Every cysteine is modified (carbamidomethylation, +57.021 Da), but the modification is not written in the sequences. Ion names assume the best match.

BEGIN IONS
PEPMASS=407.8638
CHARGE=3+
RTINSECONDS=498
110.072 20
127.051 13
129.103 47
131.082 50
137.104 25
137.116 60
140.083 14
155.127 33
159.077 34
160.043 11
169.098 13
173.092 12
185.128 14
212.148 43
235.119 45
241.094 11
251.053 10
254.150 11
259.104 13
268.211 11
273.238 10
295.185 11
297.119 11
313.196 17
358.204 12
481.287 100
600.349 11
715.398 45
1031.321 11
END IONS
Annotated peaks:
110.072 Imm-H
131.082 a2
137.116 y1-H2O
155.127 y1
159.077 b2
169.098 internal PA
173.092 internal AT
212.148 y2
235.119 internal PH
241.094 internal GNS-H2O
259.104 internal GNS
295.185 y3-H2O
313.196 y3
358.204 y7++
481.287 y5
715.398 y7
Potential peptides:
* TGNSM[Oxidation]PHPATGK[Label:13C(6)15N(2)] (prob. 99%)
Modifications: oxidation on M5 and a heavy SILAC label on K12
Calculated mass: 1220.5699 Da
Precursor error: -0.3 ppm
Bond coverage: 6 of 11
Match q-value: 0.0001
Species: Homo sapiens
Observed mass: 1220.570 Da

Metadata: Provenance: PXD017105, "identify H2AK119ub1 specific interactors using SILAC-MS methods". This sample is of Homo sapiens origin. Experimental condition: strain: HEK293T; material: nuclear extract pull-down; extract: mononucleosome pull-down, in-gel digest; bait: H2AK119ub1 mononucleosome and unmodified H2A mononucleosome mixed. Cleavage enzyme: trypsin. The mass spectrometer used was Q Exactive, with HCD as the fragmentation method.